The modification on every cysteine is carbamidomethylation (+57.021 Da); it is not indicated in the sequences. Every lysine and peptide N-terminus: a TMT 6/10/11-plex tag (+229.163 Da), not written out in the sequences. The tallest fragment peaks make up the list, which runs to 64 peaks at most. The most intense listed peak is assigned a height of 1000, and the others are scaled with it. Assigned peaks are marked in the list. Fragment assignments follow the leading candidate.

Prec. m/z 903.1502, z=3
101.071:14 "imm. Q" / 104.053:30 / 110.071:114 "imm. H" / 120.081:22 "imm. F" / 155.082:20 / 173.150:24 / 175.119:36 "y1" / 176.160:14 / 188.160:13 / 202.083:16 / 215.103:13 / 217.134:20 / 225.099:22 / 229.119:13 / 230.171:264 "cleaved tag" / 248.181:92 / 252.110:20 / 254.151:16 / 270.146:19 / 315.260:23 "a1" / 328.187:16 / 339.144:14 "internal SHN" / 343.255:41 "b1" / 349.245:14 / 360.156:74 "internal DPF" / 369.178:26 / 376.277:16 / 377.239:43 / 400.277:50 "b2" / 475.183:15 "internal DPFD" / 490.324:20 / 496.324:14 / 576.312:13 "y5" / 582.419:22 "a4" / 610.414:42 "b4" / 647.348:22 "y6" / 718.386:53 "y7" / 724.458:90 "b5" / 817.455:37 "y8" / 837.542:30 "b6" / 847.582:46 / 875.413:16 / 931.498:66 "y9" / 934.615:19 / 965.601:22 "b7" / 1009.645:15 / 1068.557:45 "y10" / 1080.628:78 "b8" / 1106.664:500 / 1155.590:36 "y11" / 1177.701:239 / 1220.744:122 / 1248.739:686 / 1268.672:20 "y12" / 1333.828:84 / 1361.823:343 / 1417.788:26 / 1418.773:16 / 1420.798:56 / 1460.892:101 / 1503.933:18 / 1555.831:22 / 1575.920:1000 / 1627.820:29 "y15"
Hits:
1. LGPLNLQDPFDLSHNVAANVTSR (near certain)
Elemental formula: C116[13C]4H192N33[15N]O37 | Mass error: -0.2 ppm | Intensity explained: 25% | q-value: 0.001 | Measured neutral mass: 2706.429 Da | Stretches of unproven order: P3-L4, P9-D11, N19-S22

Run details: Sample: Homo sapiens. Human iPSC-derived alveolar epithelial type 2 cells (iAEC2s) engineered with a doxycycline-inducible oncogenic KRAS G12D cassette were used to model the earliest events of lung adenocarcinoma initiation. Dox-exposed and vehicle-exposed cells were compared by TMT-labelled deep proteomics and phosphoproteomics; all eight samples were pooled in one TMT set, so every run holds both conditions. Experimental condition: strain: iPSC line with NKX2-1 GFP and SFTPC tdTomato reporters; material: iPSC-derived alveolar epithelial type 2 cells; genotype: doxycycline-inducible KRAS G12D in AAVS1; extract: whole proteome; tmt mix: doxycycline vs vehicle. Enzyme: trypsin. Spectrometer: Q Exactive HF-X. The peak lists were processed by MaxQuant, which moves fragments of known charge to their 1+ m/z.